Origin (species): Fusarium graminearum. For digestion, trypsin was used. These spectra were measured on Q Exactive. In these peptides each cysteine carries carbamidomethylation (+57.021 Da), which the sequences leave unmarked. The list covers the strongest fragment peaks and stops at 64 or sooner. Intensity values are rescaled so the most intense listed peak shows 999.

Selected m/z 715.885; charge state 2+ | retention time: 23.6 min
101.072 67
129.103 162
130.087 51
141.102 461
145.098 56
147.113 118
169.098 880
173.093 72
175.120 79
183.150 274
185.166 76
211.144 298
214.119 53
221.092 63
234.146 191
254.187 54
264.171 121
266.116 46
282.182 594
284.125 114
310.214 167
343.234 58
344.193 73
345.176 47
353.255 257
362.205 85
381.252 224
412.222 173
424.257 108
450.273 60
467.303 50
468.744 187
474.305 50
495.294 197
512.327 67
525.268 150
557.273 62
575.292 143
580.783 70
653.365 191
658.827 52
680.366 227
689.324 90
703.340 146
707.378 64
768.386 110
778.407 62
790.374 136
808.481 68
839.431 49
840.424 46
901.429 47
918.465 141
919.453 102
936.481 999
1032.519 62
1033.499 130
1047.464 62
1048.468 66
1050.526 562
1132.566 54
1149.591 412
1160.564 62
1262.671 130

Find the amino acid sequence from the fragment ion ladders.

From precursor m/z 715.885 and charge 2+, the neutral mass comes to 1429.755 Da.

Stepping through the y ions from the C-terminus, beginning from water plus a proton (19.018):
y1 147.113: +128.095 = K
y2 234.146: +87.033 = S
y3 362.205: +128.059 = Q
y4 525.268: +163.063 = Y
y5 653.365: +128.097 = K
y6 768.386: +115.021 = D
y7 839.431: +71.045 = A
y8 936.481: +97.050 = P
y9 1050.526: +114.045 = N
y10 1149.591: +99.065 = V
y11 1262.671: +113.080 = L/I
Spacing between the final y ion and MH+: 168.09 = a gap (could be A + P, in either order)

b ladder as read from the N-terminus, with a proton (1.007) as the base:
b2 169.098: +168.091 = a gap (could be A + P, in either order)
b3 282.182: +113.084 = L/I
b4 381.252: +99.070 = V
b5 495.294: +114.042 = N
b 778.407: +283.113 = a gap (could be P + W, in either order)

Reading, N- to C-terminus: [168.091 Da]LVNPADKYQSK (unresolved stretches are given as masses). L is written for L/I.

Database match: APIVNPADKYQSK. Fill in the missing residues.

Gap 168.091 -> AP (168.090)
The peptide's calculated mass is 1429.757 Da.

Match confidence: confident, 99%
Annotation: y1 147.113, y2 234.146, y3 362.205, y4 525.268, y5 653.365, y6 768.386, y7 839.431, y8 936.481, y8 2+ 468.744, y9 1050.526, y10 1149.591, y11 1262.671, y12 2+ 680.366, b2 169.098, b3 282.182, b4 381.252, b5 495.294, b8 778.407, y1-H2O 129.103, y1-NH3 130.087, y3-H2O 344.193, y3-NH3 345.176, y8-H2O 918.465, y8-NH3 919.453, y9-H2O 1032.519, y9-NH3 1033.499, y10-NH3 1132.566, b3-H2O 264.171, a2 141.102, a3 254.187, a4 353.255, a5 467.303, parent-NH3 2+ 707.378, PI-CO internal 183.150, PI internal 211.144, VN internal 214.119, PAD internal 284.125, PIV internal 310.214, PADK internal 412.222, PIVN internal 424.257, PADKYQ internal 703.340, immonium Q 101.072